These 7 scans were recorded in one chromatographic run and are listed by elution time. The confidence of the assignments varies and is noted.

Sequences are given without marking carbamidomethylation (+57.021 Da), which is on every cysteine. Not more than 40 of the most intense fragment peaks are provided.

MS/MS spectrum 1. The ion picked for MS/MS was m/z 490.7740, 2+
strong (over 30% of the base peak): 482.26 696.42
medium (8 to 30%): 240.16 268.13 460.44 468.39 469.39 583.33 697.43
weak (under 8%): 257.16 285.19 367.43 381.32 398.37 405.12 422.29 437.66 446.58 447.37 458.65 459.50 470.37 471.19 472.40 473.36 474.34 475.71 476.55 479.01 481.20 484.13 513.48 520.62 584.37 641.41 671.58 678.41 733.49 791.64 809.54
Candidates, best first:
  K(carb)LLDGTYK, probability 60%
  (carb)-KLLDGTYK, probability 30%
Explained peaks (top candidate):
* 268.13 = b2-NH3
* 285.19 = b2
* 381.32 = b3-NH3
* 398.37 = b3
* 468.39 = y4
* 482.26 = prec-H2O 2+
* 513.48 = b4
* 583.33 = y5
* 584.37 = y5 M+1
* 696.42 = y6
* 697.43 = y6 M+1
* 809.54 = y7

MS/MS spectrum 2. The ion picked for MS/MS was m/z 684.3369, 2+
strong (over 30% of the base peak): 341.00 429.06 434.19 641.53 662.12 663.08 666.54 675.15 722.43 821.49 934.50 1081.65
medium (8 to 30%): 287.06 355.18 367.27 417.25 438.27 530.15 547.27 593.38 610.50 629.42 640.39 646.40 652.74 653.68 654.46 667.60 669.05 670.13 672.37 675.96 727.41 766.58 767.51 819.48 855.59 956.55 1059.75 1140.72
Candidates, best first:
  DK(carb)FIVEEESTK, probability 50%
  (carb)-DKFIVEEESTK, probability 40%
Explained peaks (top candidate):
* 287.06 = b2
* 417.25 = b3-NH3
* 434.19 = b3
* 530.15 = b4-NH3
* 547.27 = b4
* 593.38 = y5
* 629.42 = b5-NH3
* 646.40 = b5
* 675.15 = prec-H2O 2+
* 722.43 = y6
* 821.49 = y7
* 934.50 = y8
* 1081.65 = y9

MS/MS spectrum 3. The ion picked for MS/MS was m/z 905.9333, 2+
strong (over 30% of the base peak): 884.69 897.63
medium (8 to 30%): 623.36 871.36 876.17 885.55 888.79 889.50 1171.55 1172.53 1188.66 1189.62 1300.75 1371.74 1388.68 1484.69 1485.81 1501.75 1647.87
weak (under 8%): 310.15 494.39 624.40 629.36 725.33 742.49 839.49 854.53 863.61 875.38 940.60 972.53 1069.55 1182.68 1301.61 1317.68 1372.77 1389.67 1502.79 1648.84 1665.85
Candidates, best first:
  (carb)-RWNEIETTDEALYK, probability 85%
  another sequence or form, probability 15%
Precursor error: -0.7 ppm
Order taken from the database: R1-E4, T8-D9, Y13-K14
Explained peaks:
* 310.15 = y2
* 494.39 = y4
* 623.36 = y5
* 624.40 = y5 M+1
* 629.36 = b4
* 725.33 = b5-NH3
* 742.49 = b5
* 839.49 = y7
* 854.53 = b6-NH3
* 871.36 = b6
* 940.60 = y8
* 972.53 = b7
* 1069.55 = y9
* 1171.55 = b9-NH3
* 1172.53 = b9-NH3 M+1
* 1182.68 = y10
* 1188.66 = b9
* 1189.62 = b9 M+1
* 1300.75 = b10-NH3
* 1301.61 = b10-NH3 M+1
* 1317.68 = b10
* 1371.74 = b11-NH3
* 1372.77 = b11-NH3 M+1
* 1388.68 = b11
* 1389.67 = b11 M+1
* 1484.69 = b12-NH3
* 1485.81 = b12-NH3 M+1
* 1501.75 = b12
* 1502.79 = b12 M+1
* 1647.87 = b13-NH3
* 1648.84 = b13-NH3 M+1

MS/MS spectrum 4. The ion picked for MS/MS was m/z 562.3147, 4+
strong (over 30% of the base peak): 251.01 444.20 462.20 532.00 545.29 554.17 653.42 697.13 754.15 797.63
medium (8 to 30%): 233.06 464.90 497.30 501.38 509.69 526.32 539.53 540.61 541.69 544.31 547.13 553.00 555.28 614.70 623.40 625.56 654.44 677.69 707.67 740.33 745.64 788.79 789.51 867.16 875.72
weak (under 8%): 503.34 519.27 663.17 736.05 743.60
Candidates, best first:
  (carb)-IRAIGVSNFQVHHLEELLK, probability 70%
  another sequence or form, probability 30%
Explained peaks:
* 497.30 = b4
* 501.38 = b9 2+
* 503.34 = y12 3+
* 532.00 = y13 3+
* 539.53 = b14 3+
* 554.17 = b5
* 555.28 = b5 M+1
* 623.40 = y10 2+
* 653.42 = b6
* 654.44 = b6 M+1
* 663.17 = b17 3+
* 697.13 = y11 2+
* 740.33 = b7
* 754.15 = y12 2+
* 797.63 = y13 2+
* 875.72 = y15 2+

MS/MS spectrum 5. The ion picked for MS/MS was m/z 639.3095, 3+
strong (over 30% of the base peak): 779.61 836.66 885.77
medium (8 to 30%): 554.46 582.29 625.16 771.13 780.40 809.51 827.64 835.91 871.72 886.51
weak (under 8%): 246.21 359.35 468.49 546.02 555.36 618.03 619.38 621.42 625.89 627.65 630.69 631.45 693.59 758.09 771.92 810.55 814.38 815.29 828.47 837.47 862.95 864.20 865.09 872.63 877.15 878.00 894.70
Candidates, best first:
  (carb)-EMYRRVNDMFGDIVK, probability 60%
  another sequence or form, probability 40%
Explained peaks:
* 246.21 = y2
* 359.35 = y3
* 554.46 = b8 2+
* 582.29 = y14 3+
* 693.59 = b10 2+
* 779.61 = b12 2+ or b5
* 809.51 = y7
* 810.55 = y7 M+1
* 835.91 = b13 2+
* 885.77 = b14 2+

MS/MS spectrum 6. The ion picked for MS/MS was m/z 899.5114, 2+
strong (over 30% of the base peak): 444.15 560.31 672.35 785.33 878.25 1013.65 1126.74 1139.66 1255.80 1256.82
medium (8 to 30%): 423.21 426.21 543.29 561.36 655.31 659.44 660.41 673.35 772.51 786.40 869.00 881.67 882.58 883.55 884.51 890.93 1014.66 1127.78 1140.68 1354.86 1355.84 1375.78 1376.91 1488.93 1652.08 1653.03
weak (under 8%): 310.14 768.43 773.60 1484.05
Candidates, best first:
  (carb)-GTLEVEIIQLVHLYK, probability 70%
  another sequence or form, probability 30%
Explained peaks:
* 310.14 = y2
* 423.21 = y3
* 426.21 = b4-H2O
* 444.15 = b4
* 543.29 = b5
* 560.31 = y4
* 561.36 = y4 M+1
* 655.31 = b6-NH3
* 659.44 = y5
* 660.41 = y5 M+1
* 672.35 = b6
* 673.35 = b6 M+1
* 768.43 = b7-NH3
* 772.51 = y6
* 773.60 = y6 M+1
* 785.33 = b7
* 786.40 = b7 M+1
* 882.58 = y7-H2O
* 883.55 = y7-NH3
* 884.51 = y7-NH3 M+1
* 1013.65 = y8
* 1014.66 = y8 M+1
* 1126.74 = y9
* 1127.78 = y9 M+1
* 1139.66 = b10
* 1140.68 = b10 M+1
* 1255.80 = y10
* 1256.82 = y10 M+1
* 1354.86 = y11
* 1355.84 = y11 M+1
* 1375.78 = b12
* 1376.91 = b12 M+1
* 1484.05 = y12
* 1488.93 = b13
* 1652.08 = b14
* 1653.03 = b14 M+1

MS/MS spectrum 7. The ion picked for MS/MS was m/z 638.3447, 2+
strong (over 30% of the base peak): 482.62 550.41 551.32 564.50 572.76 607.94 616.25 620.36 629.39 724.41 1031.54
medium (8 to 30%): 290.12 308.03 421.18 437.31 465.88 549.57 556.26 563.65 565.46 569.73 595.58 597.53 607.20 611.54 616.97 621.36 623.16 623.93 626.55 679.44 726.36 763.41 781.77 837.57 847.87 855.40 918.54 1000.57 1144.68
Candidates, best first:
  (carb)-TYLEEPAALIL, probability 90%
Precursor error: -0.8 ppm
Order taken from the database: T1-Y2, P6-A8
Explained peaks:
* 290.12 = b2-H2O
* 308.03 = b2
* 421.18 = b3
* 550.41 = b4
* 597.53 = y6
* 629.39 = prec-H2O 2+
* 679.44 = b5
* 726.36 = y7
* 837.57 = y8-H2O
* 855.40 = y8
* 918.54 = b8
* 1031.54 = b9
* 1144.68 = b10

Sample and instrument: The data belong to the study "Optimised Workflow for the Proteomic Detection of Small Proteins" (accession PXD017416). Sample source (organism): Bacillus subtilis subsp. subtilis str. 168. It compares small protein enrichment on small-pore solid phase material, alternative proteases to trypsin (Lys-C, Arg-C, chymotrypsin) and a proteogenomic search database, and applies the protocol to cells grown under 14 conditions. Sample details: strain: 168 trp+; material: cells; extract: Lys-C digest; method: LTQ Orbitrap Elite, CID. The sample was digested using trypsin. Fragmented by CID. Low-resolution MS/MS; allow 0.5 m/z on fragment masses.